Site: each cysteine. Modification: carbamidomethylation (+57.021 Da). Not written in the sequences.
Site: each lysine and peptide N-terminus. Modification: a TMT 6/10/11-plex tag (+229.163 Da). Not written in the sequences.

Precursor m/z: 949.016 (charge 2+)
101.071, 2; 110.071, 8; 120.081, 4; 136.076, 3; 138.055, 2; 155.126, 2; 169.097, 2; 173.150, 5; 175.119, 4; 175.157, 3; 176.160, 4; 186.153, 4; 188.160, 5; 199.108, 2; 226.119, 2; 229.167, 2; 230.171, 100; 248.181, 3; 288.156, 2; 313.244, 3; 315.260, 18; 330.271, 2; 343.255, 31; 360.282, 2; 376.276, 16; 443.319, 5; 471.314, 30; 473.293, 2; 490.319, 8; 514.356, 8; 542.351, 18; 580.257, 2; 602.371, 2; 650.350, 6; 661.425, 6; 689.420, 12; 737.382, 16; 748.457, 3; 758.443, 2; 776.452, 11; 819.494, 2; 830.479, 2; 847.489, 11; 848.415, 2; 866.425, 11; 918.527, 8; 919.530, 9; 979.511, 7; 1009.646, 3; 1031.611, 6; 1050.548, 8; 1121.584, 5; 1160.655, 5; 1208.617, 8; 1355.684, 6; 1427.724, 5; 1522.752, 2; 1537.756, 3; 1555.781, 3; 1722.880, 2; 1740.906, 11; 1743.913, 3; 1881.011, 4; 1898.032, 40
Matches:
- LQAFSAAIESCNK - 99%
Modifications: only the fixed ones; Chemical formula: C77[13C]8H139N19[15N]2O25S; Explained intensity: 74%; Source protein: Peptidyl-prolyl cis-trans isomerase FKBP4 (FKBP4, Q02790); Protein's organism: Homo sapiens; Measured neutral mass: 1896.017 Da
Assigned peaks:
101.071  imm. Q
120.081  imm. F
230.171  whole tag
315.260  a1
343.255  b1
376.276  y1
443.319  a2
471.314  b2
473.293  y2-17
490.319  y2
514.356  a3
542.351  b3
650.350  y3
661.425  a4
689.420  b4
737.382  y4
748.457  a5
758.443  b5-18
776.452  b5
819.494  a6
847.489  b6
848.415  y5-18
866.425  y5
918.527  b7
919.530  b7+i
979.511  y6
1031.611  b8
1050.548  y7
1121.584  y8
1160.655  b9
1208.617  y9
1355.684  y10
1537.756  y12-17

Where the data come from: The sample was taken from Homo sapiens. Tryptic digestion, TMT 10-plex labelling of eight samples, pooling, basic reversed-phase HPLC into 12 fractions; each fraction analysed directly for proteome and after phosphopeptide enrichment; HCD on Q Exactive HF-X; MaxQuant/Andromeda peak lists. Experimental condition: strain: iPSC line with NKX2-1 GFP and SFTPC tdTomato reporters; material: iPSC-derived alveolar epithelial type 2 cells; genotype: doxycycline-inducible KRAS G12D in AAVS1; extract: whole proteome; tmt mix: doxycycline vs vehicle. Proteolysis: trypsin. The instrument used was Q Exactive HF-X. Peaks come from MaxQuant's processed lists, in which most multiply charged fragments are given as 1+.